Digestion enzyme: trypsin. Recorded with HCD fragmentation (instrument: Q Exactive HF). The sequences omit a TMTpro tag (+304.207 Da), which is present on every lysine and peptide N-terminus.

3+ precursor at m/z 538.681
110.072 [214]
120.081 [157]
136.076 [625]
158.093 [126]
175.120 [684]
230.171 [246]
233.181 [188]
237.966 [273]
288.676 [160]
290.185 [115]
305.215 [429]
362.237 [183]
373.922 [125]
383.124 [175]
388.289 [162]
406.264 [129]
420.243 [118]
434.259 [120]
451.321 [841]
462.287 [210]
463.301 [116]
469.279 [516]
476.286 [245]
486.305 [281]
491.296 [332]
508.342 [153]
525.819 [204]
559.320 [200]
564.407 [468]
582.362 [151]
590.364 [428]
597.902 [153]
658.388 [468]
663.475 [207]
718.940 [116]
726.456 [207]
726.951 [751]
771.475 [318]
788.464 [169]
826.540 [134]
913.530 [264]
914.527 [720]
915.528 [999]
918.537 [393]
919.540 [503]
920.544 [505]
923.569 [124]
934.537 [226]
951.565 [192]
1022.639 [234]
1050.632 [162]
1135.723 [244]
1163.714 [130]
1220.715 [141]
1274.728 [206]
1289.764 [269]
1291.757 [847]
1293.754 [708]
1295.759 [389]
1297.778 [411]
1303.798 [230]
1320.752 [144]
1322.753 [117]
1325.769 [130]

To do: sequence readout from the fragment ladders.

The precursor, m/z 538.681 with charge state 3+, has neutral mass 1613.021 Da.

The y-ion series, read from the C-terminus, with a start of 19.018 (water plus a proton):
y1 451.321: +432.303 = K(+304.21)
y2 564.407: +113.086 = L/I
y3 663.475: +99.068 = V
y4 826.540: +163.065 = Y
Interval from the last y ion to the full peptide (MH+): 787.49 = a gap, left open

Starting from a proton (1.007), the b series reads from the N-terminus:
b1 420.243: +419.236 = D with the terminal +304.21
b(n) 951.565: +531.322 = a gap, left open
b(n) 1050.632: +99.067 = V
b(n) 1163.714: +113.082 = L/I
Last b -> MH+ - H2O (whole peptide): 432.30 = K(+304.21)

The complement of y 826.540 lies 368.25 from b 420.243: a gap, left open

Sequence with mass gaps: D[368.25]YVLK. L is written for L/I.

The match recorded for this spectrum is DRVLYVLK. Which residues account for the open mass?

- RVL: calculated 368.254, observed 368.25
Total: 1613.016 Da calculated, 1613.021 Da from the precursor.

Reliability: almost certain
Peak identities:
451.32: y1
136.08: immonium Y
564.41: y2
658.39: b3-NH3
305.22: intact tag
771.48: b4-NH3
476.29: b5++
1135.72: a7
1022.64: a6
934.54: b5-NH3
663.48: y3
525.82: b6++
559.32: b2-NH3
951.57: b5
1050.63: b6
288.68: b2++
597.90: y7++
582.36: b7++
826.54: y4
1163.71: b7
923.57: a5
420.24: b1